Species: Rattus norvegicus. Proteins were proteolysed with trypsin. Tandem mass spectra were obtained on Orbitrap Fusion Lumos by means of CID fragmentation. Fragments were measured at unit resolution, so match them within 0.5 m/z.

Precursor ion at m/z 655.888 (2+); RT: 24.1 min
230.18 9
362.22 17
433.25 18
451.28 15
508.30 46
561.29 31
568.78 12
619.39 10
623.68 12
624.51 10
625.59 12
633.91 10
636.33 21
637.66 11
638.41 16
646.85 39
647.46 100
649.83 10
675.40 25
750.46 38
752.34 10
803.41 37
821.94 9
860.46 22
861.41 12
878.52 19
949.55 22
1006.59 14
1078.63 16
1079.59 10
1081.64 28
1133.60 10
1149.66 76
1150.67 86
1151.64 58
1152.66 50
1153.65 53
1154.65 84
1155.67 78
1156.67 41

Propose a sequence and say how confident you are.
(tmtpro)-GAQNQGK(tmtpro) 99%

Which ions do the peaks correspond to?
b1 362.22; b2 433.25; y1 451.28; y2 508.30; b3 561.29; y3-NH3 619.39; y3 636.33; parent-H2O++ 646.85; b4 675.40; y4 750.46; b5 803.41; b6 860.46; y5 878.52; y6 949.55

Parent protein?
Ribosome-binding protein 1 (Rrbp1, F1M853), residues 273 to 279.

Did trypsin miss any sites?
No missed cleavages.